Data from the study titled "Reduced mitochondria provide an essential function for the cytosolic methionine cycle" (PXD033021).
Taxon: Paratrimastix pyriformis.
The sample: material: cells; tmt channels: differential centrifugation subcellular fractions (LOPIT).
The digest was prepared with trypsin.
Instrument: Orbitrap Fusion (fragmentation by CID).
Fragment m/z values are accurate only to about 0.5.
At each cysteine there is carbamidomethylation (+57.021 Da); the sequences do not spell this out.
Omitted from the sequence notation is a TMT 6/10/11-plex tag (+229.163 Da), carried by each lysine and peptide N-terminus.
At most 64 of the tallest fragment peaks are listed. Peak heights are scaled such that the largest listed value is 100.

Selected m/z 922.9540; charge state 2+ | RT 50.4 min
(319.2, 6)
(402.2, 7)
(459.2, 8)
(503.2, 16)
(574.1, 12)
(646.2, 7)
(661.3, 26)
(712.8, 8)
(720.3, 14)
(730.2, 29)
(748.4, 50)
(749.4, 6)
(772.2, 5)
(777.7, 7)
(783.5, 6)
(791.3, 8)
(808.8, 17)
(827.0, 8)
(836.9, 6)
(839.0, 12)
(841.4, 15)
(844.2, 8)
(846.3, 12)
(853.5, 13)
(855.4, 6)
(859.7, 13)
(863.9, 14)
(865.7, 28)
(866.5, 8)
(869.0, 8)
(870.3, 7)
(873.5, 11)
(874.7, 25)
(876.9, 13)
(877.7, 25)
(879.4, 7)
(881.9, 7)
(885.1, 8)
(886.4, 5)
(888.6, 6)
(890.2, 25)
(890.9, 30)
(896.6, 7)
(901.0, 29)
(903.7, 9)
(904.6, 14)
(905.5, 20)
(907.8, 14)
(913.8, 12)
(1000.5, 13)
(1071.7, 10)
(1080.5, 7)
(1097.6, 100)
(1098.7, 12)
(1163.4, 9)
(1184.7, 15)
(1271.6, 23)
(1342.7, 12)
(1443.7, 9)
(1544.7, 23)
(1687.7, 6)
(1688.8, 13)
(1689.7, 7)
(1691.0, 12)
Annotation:
m/z 319.2: y3
m/z 646.2: y6
m/z 1000.5: y9
m/z 1097.6: y10
m/z 1184.7: y11
m/z 1271.6: y12
m/z 1342.7: y13
m/z 1443.7: y14
m/z 1544.7: y15
m/z 402.2: b2
m/z 503.2: b3
m/z 574.1: b4
m/z 661.3: b5
m/z 748.4: b6
m/z 886.4: y8-NH3
m/z 1080.5: y10-NH3
m/z 730.2: b6-H2O
m/z 720.3: a6
m/z 913.8: p-H2O++
m/z 749.4: b6 isotope
m/z 1098.7: y10 isotope
Best candidate: ATTASSPPPCPTESGR (confidence 0.99)
PTMs: only the fixed ones
Formula: C73[13C]4H126N21[15N]O28S
Calculated mass: 1843.8937 Da
Backbone bonds with an ion: 9 of 15
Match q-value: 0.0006
Source protein: Chaperone DnaJ-domain superfamily protein (PAPYR_4884, A0ABQ8UNL9)
Residues: 301-316
Organism: Paratrimastix pyriformis
Neutral mass: 1843.893 Da